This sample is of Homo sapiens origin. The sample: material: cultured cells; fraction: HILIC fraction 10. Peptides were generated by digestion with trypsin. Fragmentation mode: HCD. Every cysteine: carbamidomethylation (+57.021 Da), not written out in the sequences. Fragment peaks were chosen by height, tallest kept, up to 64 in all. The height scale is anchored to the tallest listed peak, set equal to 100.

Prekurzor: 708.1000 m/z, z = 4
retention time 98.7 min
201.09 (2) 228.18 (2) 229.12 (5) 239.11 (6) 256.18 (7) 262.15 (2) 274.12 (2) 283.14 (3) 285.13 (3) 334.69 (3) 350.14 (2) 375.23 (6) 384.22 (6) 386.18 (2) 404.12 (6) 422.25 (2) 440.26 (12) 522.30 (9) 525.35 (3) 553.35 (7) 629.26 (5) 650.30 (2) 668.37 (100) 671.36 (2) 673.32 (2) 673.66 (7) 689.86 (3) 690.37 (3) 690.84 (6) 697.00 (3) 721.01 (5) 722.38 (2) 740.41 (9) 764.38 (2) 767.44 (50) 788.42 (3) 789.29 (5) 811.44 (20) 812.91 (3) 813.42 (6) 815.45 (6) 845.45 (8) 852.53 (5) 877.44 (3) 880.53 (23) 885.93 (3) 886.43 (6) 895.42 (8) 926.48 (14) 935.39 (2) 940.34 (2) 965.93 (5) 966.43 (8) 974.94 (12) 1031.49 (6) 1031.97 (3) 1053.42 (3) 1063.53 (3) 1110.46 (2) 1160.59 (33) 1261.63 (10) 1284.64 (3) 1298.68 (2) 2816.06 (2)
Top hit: RVPSIDVLCN(+0.98)EFHTPHDAAFFLSR
Estimated probability: 0.90
Other possibilities: RVPSIDVLCNEFHTPHDAAFFLSR picked at isotope +1 (0.05)
Modifications: deamidation on N10 | Precursor error: +0.2 ppm | Protein match: THO complex subunit 2 (THOC2, Q8NI27) | Species: Homo sapiens | Observed mass: 2828.371 Da | Residues the ladder does not order: R1-V2, P3-S4, N10-E11, F12-H13, S23-R24
Ions assigned for the leading candidate:
228.18: a2
229.12: ID internal
239.11: HT internal
256.18: b2
262.15: y2
274.12: LC internal
285.13: FH internal
334.69: b6^2
375.23: y3
384.22: b7^2
386.18: FHT internal
422.25: b4-H2O
440.26: b4
522.30: y4
525.35: a5
553.35: b5
668.37: b6
673.66: b17^3
690.84: y12-H2O^2
721.01: b19^3
740.41: y6
764.38: y13-H2O^2
767.44: b7
811.44: y7
852.53: a8
880.53: b8
895.42: y15^2
926.48: y8
966.43: y16-H2O^2
1031.97: y17^2
1063.53: y9
1160.59: y10
1261.63: y11
1284.64: b11